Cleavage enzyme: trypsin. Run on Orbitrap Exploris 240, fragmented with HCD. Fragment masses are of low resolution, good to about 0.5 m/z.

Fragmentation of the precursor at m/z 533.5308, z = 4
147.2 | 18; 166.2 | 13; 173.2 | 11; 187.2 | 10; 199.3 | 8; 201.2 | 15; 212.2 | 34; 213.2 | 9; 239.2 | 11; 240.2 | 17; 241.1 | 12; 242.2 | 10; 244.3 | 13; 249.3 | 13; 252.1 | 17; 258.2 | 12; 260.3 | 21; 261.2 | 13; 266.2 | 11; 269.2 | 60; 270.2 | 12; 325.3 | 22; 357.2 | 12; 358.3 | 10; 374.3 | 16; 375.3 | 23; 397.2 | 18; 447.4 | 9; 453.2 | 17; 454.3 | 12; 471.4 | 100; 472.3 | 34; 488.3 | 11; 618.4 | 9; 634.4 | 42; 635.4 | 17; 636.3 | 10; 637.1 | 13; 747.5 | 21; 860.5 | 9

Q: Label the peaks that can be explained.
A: 147.2 = y1 | 260.3 = y2 | 374.3 = y3 | 471.4 = y4 | 634.4 = y5 | 747.5 = y6 | 860.5 = y7 | 269.2 = b2 | 397.2 = b3 | 199.3 = b3(2+) | 472.3 = y4 M+1 | 635.4 = y5 M+1

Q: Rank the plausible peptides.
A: MHQKPYNKDEIIYPNLK
Conf.: high, 99%
Other contenders: -

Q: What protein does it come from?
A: Hexamerin 70a (Hex70a, A0A8U0WQF3), residues 434 to 450.

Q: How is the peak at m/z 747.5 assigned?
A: m/z 747.5 is y6: the last 6 residues (IYPNLK), charge 1+.